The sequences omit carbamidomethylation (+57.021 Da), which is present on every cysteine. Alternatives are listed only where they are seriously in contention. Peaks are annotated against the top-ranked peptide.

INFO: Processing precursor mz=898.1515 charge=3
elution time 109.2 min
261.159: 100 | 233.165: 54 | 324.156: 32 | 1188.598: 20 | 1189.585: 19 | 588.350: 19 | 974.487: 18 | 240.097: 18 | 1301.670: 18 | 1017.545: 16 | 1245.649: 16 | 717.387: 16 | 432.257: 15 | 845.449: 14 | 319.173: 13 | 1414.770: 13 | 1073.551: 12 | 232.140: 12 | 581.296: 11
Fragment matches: 232.140: y2; 319.173: y3; 432.257: y4; 588.350: y6; 717.387: y7; 845.449: y8; 974.487: y9; 1073.551: y10; 1188.598: y11; 1301.670: y12; 1414.770: y13; 261.159: b2; 233.165: a2; 324.156: int. PPE
Top candidate: LFIPPEPVQQQIIDVEQEGVLSGR selected as M+1 (prob. 80%); LFIPPEPVQQEIIDVEQEGVLSGR (prob. 5%)
Neutral mass: 2691.433 Da (M+1 peak)

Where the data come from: Origin (species): Microbacterium sp. Experimental condition: strain: HG3. The sample was digested using trypsin. Spectrometer: Q Exactive HF.